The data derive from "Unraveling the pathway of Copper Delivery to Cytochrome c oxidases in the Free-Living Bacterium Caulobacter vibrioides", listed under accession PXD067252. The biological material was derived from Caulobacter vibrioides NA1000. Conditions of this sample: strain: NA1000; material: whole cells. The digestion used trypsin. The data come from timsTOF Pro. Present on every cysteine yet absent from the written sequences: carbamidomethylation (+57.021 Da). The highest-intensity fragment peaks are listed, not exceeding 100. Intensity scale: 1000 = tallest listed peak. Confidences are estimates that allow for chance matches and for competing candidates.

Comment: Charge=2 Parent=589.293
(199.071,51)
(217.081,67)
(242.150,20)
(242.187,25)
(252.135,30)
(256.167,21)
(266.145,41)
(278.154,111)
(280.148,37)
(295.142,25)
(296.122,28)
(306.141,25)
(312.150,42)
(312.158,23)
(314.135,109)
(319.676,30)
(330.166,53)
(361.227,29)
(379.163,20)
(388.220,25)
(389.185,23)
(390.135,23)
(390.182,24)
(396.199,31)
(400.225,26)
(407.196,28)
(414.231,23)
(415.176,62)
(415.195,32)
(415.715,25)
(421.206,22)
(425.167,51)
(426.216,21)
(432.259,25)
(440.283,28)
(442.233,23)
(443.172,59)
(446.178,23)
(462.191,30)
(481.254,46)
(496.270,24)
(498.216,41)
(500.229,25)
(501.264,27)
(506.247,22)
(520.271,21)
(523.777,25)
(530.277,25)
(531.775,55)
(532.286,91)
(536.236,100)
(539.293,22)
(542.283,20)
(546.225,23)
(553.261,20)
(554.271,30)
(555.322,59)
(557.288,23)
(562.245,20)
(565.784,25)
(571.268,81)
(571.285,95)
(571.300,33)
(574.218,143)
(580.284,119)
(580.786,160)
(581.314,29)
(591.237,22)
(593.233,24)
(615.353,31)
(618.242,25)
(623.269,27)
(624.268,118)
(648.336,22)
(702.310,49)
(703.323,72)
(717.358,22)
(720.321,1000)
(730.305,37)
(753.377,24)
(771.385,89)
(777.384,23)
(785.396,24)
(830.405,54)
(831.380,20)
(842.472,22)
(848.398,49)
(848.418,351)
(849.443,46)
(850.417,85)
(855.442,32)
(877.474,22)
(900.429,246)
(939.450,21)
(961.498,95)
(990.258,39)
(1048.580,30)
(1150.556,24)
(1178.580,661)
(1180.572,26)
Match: DTIKPSEEMK, 0.99
Chemical formula: C49H84N12O19S
Explained intensity: 50%
Bonds covered: 8 of 9
Protein match: TonB-dependent receptor (CCNA_02048, A0A0H3C9P0)
Residues: 166-175
Neutral mass: 1176.571 Da
Order taken from the database: M9-K10
Fragment ions: 199.071 (b2-H2O) | 217.081 (b2) | 242.187 (internal IK) | 278.154 (y2) | 296.122 (internal PSE-H2O) | 312.158 (b3-H2O) | 314.135 (internal PSE) | 330.166 (b3) | 389.185 (y3-H2O) | 407.196 (y3) | 440.283 (internal TIKP) | 481.254 (y8^2) | 531.775 (y9^2) | 536.236 (y4) | 574.218 (internal PSEEM) | 580.284 (precursor-H2O^2) | 580.786 (precursor-NH3^2) | 623.269 (y5) | 702.310 (y6-H2O) | 720.321 (y6) | 753.377 (b7-H2O) | 771.385 (b7) | 830.405 (y7-H2O) | 831.380 (y7-NH3) | 848.418 (y7) | 900.429 (b8) | 961.498 (y8)